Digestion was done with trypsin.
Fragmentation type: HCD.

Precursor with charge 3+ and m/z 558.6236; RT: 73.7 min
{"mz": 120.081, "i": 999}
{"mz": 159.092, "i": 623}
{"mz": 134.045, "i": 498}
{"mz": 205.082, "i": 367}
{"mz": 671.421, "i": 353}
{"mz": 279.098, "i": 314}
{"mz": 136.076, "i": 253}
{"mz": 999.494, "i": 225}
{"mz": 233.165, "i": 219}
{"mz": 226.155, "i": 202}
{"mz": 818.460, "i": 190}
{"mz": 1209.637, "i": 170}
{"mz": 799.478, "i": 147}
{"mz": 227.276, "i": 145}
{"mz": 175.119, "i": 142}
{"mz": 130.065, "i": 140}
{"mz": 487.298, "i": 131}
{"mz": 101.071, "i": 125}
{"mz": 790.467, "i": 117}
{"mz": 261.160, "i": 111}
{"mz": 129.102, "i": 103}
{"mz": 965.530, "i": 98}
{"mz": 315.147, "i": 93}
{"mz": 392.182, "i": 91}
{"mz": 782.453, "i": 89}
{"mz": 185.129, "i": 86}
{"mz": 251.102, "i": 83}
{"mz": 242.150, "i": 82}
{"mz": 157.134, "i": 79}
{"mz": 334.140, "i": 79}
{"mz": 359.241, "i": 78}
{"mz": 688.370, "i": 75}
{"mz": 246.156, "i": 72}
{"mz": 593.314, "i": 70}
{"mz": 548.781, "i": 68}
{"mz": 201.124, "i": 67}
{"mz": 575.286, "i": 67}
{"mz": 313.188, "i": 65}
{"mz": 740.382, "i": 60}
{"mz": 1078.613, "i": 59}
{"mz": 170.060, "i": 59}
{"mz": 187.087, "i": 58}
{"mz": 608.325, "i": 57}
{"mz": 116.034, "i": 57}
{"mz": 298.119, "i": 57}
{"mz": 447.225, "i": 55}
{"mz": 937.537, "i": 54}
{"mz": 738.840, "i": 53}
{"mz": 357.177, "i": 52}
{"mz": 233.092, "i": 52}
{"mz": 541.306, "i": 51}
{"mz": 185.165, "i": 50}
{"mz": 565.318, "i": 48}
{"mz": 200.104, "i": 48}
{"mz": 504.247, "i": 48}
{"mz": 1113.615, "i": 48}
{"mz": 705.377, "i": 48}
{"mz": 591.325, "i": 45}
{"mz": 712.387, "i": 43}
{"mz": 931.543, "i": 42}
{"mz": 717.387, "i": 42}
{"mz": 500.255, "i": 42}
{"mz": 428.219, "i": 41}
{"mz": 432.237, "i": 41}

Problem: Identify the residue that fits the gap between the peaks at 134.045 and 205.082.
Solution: They sit 71.037 apart, and that matches alanine (A) (residue mass 71.037).

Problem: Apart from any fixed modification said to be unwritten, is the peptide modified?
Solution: No, nothing to report.

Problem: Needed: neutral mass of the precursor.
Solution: Computed: 1672.849 Da. Method: (m/z − 1.00728) × 3.

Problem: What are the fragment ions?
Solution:
y1 134.045
y2 205.082
b2 279.098
b3 392.182
b9 999.494
b9^2 500.255
b10^2 548.781
b11 1209.637
y1-H2O 116.034
y4-H2O 447.225
a2 251.102
internal-LA-CO 157.134
internal-LA 185.129
internal-PK 226.155
internal-PPMGPL 593.314
internal-PKPPMG 608.325
imm. F 120.081
imm. Y 136.076

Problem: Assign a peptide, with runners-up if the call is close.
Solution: YDLPKPPMGPLFLAD 0.99
Another precursor seems to contribute: IFADLGAWQIAQLAR (3+, m/z 558.31): y1 175.119, y2 246.156, b2 261.160, y3 359.241, y4 487.298, y6 671.421, b7 688.370, y7 799.478, y10 1113.615